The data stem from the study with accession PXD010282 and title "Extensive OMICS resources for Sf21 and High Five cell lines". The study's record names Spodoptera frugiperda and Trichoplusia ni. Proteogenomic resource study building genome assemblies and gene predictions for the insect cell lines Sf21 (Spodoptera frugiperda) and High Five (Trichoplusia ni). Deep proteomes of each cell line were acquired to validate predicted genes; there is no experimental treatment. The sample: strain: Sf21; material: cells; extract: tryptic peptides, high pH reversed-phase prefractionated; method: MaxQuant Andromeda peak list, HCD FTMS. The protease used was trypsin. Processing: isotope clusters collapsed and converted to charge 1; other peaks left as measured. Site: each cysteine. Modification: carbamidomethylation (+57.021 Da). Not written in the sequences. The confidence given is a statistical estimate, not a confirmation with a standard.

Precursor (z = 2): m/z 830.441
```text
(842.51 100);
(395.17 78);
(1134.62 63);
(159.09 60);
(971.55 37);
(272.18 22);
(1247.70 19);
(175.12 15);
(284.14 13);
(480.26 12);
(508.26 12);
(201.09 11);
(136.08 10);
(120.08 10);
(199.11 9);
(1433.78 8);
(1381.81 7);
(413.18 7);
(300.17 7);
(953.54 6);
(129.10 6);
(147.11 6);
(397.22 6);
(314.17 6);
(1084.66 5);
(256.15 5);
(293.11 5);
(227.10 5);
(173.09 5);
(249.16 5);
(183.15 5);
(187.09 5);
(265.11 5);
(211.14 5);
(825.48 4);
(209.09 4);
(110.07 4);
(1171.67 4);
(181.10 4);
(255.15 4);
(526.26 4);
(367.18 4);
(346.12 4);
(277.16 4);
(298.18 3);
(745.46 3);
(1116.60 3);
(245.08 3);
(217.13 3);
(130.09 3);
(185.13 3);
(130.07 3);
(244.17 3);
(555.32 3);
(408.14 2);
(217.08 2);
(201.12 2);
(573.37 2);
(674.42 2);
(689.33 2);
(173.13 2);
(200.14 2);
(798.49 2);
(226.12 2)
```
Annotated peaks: 175.12 y1 +R, 573.37 y5, 674.42 y6 +T, 745.46 y7 +A, 842.51 y8 +P, 971.55 y9 +E, 1134.62 y10 +Y, 1247.70 y11 +L, 1433.78 y12 +W, 227.10 b2 +EP, 413.18 b3 +W, 526.26 b4 +L, 689.33 b5 +Y, 825.48 y8-NH3, 953.54 y9-H2O, 1116.60 y10-H2O, 209.09 b2-H2O, 395.17 b3-H2O, 508.26 b4-H2O, 199.11 a2, 173.09 AT internal, 185.13 AL internal, 249.16 LY-CO internal, 256.15 PW-CO internal, 272.18 WL-CO internal, 277.16 LY internal, 284.14 PW internal, 293.11 YE internal, 300.17 WL internal, 397.22 PWL internal, 555.32 PATTAL internal, 136.08 imm. Y, 159.09 imm. W
Plausible peptides: {"EPWLYEPATTALLR": "very strong, 99%"}
Modifications: none; Molecular formula: C78H118N18O22; Matched intensity: 79%; Backbone bonds with an ion: 9 of 13; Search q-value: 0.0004; Order not shown by the fragments: E1-P2, T10-L13